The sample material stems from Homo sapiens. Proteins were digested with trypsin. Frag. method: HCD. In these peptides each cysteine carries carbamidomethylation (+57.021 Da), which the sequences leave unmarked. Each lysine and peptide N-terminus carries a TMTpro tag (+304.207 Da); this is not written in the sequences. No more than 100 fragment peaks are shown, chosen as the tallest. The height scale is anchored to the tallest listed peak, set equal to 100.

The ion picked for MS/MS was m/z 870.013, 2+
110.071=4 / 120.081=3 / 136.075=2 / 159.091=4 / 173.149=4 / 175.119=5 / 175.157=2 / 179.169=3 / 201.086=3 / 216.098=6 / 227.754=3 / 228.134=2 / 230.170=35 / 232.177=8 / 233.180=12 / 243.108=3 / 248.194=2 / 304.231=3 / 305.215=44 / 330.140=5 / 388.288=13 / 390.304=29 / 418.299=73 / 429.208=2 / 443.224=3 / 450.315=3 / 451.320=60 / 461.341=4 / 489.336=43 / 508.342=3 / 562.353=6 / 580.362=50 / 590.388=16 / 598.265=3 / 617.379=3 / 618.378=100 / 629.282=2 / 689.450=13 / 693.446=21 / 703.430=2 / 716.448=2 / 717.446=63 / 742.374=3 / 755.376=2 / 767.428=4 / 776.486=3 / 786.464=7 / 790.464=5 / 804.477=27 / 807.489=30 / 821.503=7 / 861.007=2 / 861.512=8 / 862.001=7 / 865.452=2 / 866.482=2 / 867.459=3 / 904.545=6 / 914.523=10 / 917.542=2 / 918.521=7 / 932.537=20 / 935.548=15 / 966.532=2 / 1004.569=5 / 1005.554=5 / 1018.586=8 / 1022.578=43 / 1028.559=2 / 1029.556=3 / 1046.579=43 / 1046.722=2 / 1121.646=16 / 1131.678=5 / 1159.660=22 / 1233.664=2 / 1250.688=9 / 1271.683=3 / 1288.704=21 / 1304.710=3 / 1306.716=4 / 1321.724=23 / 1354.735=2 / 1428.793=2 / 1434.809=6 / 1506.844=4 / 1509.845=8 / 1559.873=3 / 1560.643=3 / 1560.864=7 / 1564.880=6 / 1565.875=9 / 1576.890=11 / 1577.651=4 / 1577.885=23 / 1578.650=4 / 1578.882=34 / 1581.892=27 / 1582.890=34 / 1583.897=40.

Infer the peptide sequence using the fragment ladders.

The neutral mass is 1738.011 Da for the 2+ precursor at m/z 870.013.

Series: y; read from: C-terminus; start: water plus a proton (19.018):
y1 451.320: +432.302 = K(+304.21)
y2 580.362: +129.042 = E
y3 693.446: +113.084 = L/I
y4 807.489: +114.043 = N
y5 935.548: +128.059 = Q
y6 1022.578: +87.030 = S
y7 1121.646: +99.068 = V
y8 1250.688: +129.042 = E
y9 1321.724: +71.036 = A
Final y -> MH+: 417.29 = L/I with the terminal +304.21

b ions in order from the N-terminus, measured from a proton (1.007):
b1 418.299: +417.292 = L/I with the terminal +304.21
b2 489.336: +71.037 = A
b3 618.378: +129.042 = E
b4 717.446: +99.068 = V
b5 804.477: +87.031 = S
b6 932.537: +128.060 = Q
b7 1046.579: +114.042 = N
b8 1159.660: +113.081 = L/I
b9 1288.704: +129.044 = E
Between the last b ion and the whole peptide (MH+ - H2O): 432.30 = K(+304.21)

The peptide in the match is LAEVSQNIEK, at 1738.012 Da by calculation. The masses do not tell L from I, so that choice is not read from the ladders.

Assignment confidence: confident
Annotation: [(201.086, "AE internal"), (216.098, "SQ internal"), (228.134, "NI internal"), (243.108, "QN internal"), (305.215, "tag ion"), (330.140, "SQN internal"), (390.304, "a1"), (418.299, "b1"), (429.208, "VSQN internal"), (443.224, "SQNI internal"), (451.320, "y1"), (461.341, "a2"), (489.336, "b2"), (562.353, "y2-H2O"), (580.362, "y2"), (590.388, "a3"), (618.378, "b3"), (689.450, "a4"), (693.446, "y3"), (717.446, "b4"), (776.486, "a5"), (786.464, "b5-H2O"), (790.464, "y4-NH3"), (804.477, "b5"), (807.489, "y4"), (861.007, "precursor-H2O(2+)"), (904.545, "a6"), (914.523, "b6-H2O"), (917.542, "y5-H2O"), (918.521, "y5-NH3"), (932.537, "b6"), (935.548, "y5"), (1004.569, "y6-H2O"), (1005.554, "y6-NH3"), (1018.586, "a7"), (1022.578, "y6"), (1028.559, "b7-H2O"), (1029.556, "b7-NH3"), (1046.579, "b7"), (1121.646, "y7"), (1159.660, "b8"), (1233.664, "y8-NH3"), (1250.688, "y8"), (1271.683, "b9-NH3"), (1288.704, "b9"), (1304.710, "y9-NH3"), (1321.724, "y9")]